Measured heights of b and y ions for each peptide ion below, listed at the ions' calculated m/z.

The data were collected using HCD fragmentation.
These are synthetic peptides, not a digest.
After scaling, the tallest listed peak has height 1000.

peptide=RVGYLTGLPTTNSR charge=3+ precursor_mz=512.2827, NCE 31
175.1190 (24) y1
262.1510 (10) y2
295.1765 (9) b5^2+
313.1983 (5) b3
338.1747 (449) y6^2+
345.7003 (14) b6^2+
374.2110 (4) b7^2+
376.1939 (24) y3
394.7167 (3) y7^2+
430.7531 (4) b8^2+
476.2616 (114) b4
477.2416 (141) y4
578.2892 (220) y5
589.3456 (74) b5
675.3420 (1000) y6
690.3933 (42) b6
747.4148 (750) b7
788.4261 (12) y7
845.4476 (40) y8
860.4988 (226) b8
946.4952 (8) y9

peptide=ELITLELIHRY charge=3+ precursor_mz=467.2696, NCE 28
182.0812 (53) y1
238.1242 (17) y3^2+
243.1339 (121) b2
294.6663 (17) y4^2+
338.1823 (43) y2
351.2083 (36) y5^2+
356.2180 (25) b3
415.7296 (186) y6^2+
457.2657 (59) b4
472.2716 (390) y7^2+
475.2412 (191) y3
522.7955 (1000) y8^2+
579.3375 (329) y9^2+
588.3253 (138) y4
635.8795 (22) y10^2+
701.4093 (143) y5
830.4519 (219) y6
943.5359 (57) y7
1044.5836 (32) y8

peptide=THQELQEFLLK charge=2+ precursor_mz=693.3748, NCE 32
147.1128 (174) y1
239.1139 (1000) b2
260.1969 (208) y2
367.1725 (200) b3
369.1825 (20) b6^2+
373.2809 (88) y3
433.7038 (68) b7^2+
445.7709 (2) y7^2+
496.2150 (106) b4
507.2380 (34) b8^2+
520.3494 (122) y4
563.7800 (8) b9^2+
574.3215 (7) y9^2+
609.2991 (71) b5
620.3220 (5) b10^2+
642.8510 (277) y10^2+
649.3920 (67) y5
737.3577 (60) b6
777.4505 (65) y6
866.4003 (150) b7
890.5346 (95) y7
1013.4687 (137) b8
1019.5771 (152) y8
1126.5527 (82) b9
1147.6357 (310) y9
1239.6368 (16) b10
1284.6947 (2) y10

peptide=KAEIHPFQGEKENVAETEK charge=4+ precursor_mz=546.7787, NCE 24
147.1128 (145) y1
290.1661 (91) b5^2+
329.1819 (49) b3
377.2031 (57) y3
412.2267 (78) b7^2+
476.2560 (39) b8^2+
503.5791 (29) y13^3+
503.5879 (29) b13^3+
506.2457 (42) y4
524.2695 (64) y9^2+
535.9300 (1000) y14^3+
536.6107 (497) b14^3+
560.2898 (59) b15^3+
569.2880 (40) b10^2+
577.2828 (231) y5
579.3250 (453) b5
603.3040 (48) b16^3+
617.3015 (134) y11^2+
619.3110 (77) y16^3+
662.3252 (71) y17^3+
676.3512 (47) y6
680.0007 (45) b18^3+
681.3308 (167) y12^2+
686.0043 (384) y18^3+
754.8650 (98) y13^2+
754.8782 (98) b13^2+
790.3941 (63) y7
803.3914 (142) y14^2+
804.4125 (82) b14^2+

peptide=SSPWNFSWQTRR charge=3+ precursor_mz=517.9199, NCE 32
175.0713 (119) b2
175.1190 (74) y1
280.6668 (4) y4^2+
331.2201 (5) y2
373.7065 (12) y5^2+
417.2225 (50) y6^2+
432.2677 (5) y3
490.7567 (119) y7^2+
547.7781 (747) y8^2+
560.3263 (8) y4
640.8178 (967) y9^2+
689.3442 (1000) y10^2+
732.8602 (18) y11^2+
746.4056 (5) y5
833.4377 (11) y6
1094.5490 (6) y8

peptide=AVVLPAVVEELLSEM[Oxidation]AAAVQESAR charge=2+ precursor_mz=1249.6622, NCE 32
171.1128 (465) b2
175.1190 (231) y1
270.1812 (1000) b3
333.1881 (205) y3
383.2653 (205) b4
462.2307 (152) y4
551.3552 (207) b6
590.2892 (279) y5
650.4236 (122) b7
689.3577 (161) y6
760.3948 (271) y7
831.4319 (242) y8
902.4690 (186) y9
1007.5771 (108) b10
1049.5044 (168) y10
1120.6613 (116) b11
1265.5791 (360) y12
1378.6631 (229) y13
1749.8324 (140) y16